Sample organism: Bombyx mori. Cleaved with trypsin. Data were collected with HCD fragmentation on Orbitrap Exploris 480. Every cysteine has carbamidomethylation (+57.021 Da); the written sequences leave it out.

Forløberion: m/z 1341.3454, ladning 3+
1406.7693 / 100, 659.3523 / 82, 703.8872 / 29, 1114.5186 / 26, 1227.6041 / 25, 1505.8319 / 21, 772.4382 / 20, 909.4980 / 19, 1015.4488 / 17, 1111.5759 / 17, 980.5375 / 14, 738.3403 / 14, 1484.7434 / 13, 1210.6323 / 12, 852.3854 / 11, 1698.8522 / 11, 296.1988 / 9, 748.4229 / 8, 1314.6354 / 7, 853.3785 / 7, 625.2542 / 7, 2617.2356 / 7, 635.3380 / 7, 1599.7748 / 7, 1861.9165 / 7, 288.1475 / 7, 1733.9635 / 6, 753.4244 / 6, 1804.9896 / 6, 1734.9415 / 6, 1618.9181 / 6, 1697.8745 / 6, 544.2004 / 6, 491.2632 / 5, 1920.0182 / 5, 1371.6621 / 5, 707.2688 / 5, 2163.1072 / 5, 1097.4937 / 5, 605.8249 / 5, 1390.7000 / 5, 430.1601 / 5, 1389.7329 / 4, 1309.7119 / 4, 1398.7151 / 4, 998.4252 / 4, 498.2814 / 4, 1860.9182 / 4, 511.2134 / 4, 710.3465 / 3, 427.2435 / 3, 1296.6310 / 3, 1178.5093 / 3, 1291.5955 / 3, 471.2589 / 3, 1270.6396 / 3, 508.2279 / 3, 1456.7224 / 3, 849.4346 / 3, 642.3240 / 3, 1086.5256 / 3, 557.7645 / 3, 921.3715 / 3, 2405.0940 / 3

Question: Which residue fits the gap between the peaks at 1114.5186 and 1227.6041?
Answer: With a residue mass of 113.0841, leucine or isoleucine (L/I) matches the gap of 113.0855.

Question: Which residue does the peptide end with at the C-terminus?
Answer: That is arginine (R).

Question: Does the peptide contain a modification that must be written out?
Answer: None to report.

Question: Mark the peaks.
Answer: internal VPV (296.1988); internal PVVM (427.2435); internal QDAD (430.1601); y5 (491.2632); internal PVVMA (498.2814); b8++ (508.2279); b4 (511.2134); b9++ (557.7645); y12++ (605.8249); b5 (625.2542); internal PVVMAH (635.3380); y7-NH3 (642.3240); y7 (659.3523); y14++ (703.8872); a6 (710.3465); b6 (738.3403); y15++ (753.4244); y8 (772.4382); b15++ (849.4346); b7 (852.3854); y9 (909.4980); y10 (980.5375); b8-NH3 (998.4252); b8 (1015.4488); a9 (1086.5256); b9-NH3 (1097.4937); y11 (1111.5759); b9 (1114.5186); b10 (1227.6041); b11-H2O (1296.6310); y13 (1309.7119); b11 (1314.6354); b12 (1371.6621); y14-NH3 (1389.7329); y14 (1406.7693); b13 (1484.7434); y15 (1505.8319); y16 (1618.9181); y17 (1733.9635); y18 (1804.9896); b16 (1860.9182); b16 isotope (1861.9165); y19 (1920.0182)

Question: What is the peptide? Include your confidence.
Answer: HVCNNLNYVISGINVYNQDADIVPVVMAHLPAGTSAR, 0.99

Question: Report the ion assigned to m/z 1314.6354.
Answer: The ion b11 gives the peak at m/z 1314.6354; it corresponds to the first 11 residues (HVCNNLNYVIS), charge 1+.

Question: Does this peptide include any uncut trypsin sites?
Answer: The peptide contains none.

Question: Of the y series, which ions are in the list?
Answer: y5, y7, y8, y9, y10, y11, y12, y13, y14, y15, y16, y17, y18 and y19.

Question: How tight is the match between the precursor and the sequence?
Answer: The deviation from the calculated m/z of 1341.3386 is +5.1 ppm.